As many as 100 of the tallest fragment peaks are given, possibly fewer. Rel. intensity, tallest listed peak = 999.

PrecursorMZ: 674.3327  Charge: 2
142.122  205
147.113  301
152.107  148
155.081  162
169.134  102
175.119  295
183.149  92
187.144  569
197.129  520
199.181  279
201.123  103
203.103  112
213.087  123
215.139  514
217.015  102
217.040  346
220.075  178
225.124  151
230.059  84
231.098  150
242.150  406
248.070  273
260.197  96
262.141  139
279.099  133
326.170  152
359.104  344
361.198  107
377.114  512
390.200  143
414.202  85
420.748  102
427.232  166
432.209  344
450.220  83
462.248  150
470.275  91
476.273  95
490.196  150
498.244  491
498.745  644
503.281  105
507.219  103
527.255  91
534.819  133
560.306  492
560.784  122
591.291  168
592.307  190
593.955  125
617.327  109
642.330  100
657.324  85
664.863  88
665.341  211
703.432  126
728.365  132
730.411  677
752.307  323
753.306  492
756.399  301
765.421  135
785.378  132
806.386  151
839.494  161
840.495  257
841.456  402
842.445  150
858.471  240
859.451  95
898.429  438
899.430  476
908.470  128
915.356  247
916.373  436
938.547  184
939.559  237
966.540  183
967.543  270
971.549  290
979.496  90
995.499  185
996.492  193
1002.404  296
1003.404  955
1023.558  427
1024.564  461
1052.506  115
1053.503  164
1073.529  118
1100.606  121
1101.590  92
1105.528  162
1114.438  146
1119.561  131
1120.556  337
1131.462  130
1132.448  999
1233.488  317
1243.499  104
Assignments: y1 +K 147.113, y3 +NE 390.200, y4 +L 503.281, y5 +G 560.306, y7 +GI 730.411, y8 +Q 858.471, y9 +L 971.549, y10 +E 1100.606, b2 +C[Carbamidomethyl]S 248.070, b3 +E 377.114, b4 +L 490.196, b2-H2O 230.059, b3-H2O 359.104, a2 220.075
Possible sequences:
1. C[Carbamidomethyl]SELQGIGLNEK (very high)
Modified residues: carbamidomethylation on C1
Share of listed intensity explained: 17%
Observed mass: 1346.651 Da
Stretches of unproven order: C1-S2, G6-I7, N10-E11

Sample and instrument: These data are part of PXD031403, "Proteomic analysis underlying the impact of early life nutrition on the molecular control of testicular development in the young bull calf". The sample comes from Bos taurus. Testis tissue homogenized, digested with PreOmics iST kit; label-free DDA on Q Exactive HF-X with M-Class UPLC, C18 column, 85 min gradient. Sample conditions: material: testes parenchyma. Peptides were generated by digestion with trypsin. Fragmentation was carried out by HCD.